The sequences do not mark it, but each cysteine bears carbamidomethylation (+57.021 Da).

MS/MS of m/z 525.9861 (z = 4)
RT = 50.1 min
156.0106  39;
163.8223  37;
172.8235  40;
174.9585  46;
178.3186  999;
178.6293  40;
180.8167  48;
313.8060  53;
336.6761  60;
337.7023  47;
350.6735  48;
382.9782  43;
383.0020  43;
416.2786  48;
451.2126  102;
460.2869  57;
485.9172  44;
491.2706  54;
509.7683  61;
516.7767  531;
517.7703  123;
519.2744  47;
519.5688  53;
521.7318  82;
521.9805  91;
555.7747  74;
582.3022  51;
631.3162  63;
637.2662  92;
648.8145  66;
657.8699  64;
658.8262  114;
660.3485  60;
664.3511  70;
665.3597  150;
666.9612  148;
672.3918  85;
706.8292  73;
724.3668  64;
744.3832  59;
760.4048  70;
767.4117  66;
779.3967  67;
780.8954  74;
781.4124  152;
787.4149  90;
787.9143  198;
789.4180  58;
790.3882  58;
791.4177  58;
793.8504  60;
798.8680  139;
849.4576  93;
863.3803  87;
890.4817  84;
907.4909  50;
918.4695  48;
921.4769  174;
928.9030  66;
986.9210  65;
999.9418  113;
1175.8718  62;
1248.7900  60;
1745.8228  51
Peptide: SHFQSLQQHWDANEMDK
Probability: 90%
Precursor error: +1.6 ppm; Explained intensity: 12%; Cleavages seen: 7 of 16; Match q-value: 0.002; Precursor neutral mass: 2099.915 Da; Order taken from the database: S1-L6, Q8-H9, D11-N13, D16-K17
Explained peaks:
| m/z | ion |
|---|---|
| 798.8680 | c13(2+) |
| 637.2662 | y10(2+) |
| 521.9805 | p-NH3(4+) isotope |
| 863.3803 | c14(2+) |
| 521.7318 | p-NH3(4+) |
| 555.7747 | c9(2+) |
| 648.8145 | c10(2+) |
| 928.9030 | c15(2+) |
| 350.6735 | b6(2+) |

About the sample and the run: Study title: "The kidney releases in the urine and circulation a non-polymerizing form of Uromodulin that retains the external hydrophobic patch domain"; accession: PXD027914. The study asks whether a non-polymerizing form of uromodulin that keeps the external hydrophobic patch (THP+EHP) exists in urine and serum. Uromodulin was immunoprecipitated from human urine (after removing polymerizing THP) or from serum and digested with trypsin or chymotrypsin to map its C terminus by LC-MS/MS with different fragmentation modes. Recorded for this sample: organism: Homo sapiens; method: Orbitrap Fusion Lumos, trypsin digest, EThcD. Proteolysis was carried out with trypsin. Peptides were fragmented with EThcD.